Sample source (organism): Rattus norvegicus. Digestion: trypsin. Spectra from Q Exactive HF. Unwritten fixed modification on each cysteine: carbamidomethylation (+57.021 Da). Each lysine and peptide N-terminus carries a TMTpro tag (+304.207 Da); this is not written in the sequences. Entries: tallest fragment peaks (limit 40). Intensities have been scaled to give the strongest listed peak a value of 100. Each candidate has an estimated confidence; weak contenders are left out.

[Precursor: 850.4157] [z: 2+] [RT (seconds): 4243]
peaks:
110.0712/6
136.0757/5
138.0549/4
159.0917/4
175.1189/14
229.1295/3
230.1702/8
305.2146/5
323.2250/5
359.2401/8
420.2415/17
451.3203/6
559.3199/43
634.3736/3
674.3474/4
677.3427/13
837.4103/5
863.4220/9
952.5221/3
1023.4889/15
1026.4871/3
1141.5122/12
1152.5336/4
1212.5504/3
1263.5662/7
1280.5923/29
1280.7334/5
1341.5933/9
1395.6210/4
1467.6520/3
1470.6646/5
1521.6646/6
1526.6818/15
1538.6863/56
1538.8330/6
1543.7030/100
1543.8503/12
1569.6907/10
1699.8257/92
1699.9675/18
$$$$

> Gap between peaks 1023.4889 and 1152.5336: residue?
Measured gap 129.0447 versus residue mass 129.0426: a match to glutamate (E).

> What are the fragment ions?
* 136.0757 = Imm-Y
* 159.0917 = Imm-W
* 175.1189 = y(1)+
* 229.1295 = y(2)-NH3+
* 305.2146 = whole tag
* 359.2401 = y(3)+
* 420.2415 = b(1)+
* 559.3199 = y(5)+
* 674.3474 = y(6)+
* 677.3427 = b(3)+
* 837.4103 = y(7)+
* 863.4220 = b(4)+
* 1023.4889 = y(8)+
* 1026.4871 = b(5)+
* 1141.5122 = b(6)+
* 1152.5336 = y(9)+
* 1212.5504 = b(7)+
* 1263.5662 = y(10)-NH3+
* 1280.5923 = y(10)+
* 1341.5933 = b(8)+
* 1699.8257 = precursor+

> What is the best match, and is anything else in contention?
DQEWYDAEIAR, probability 99%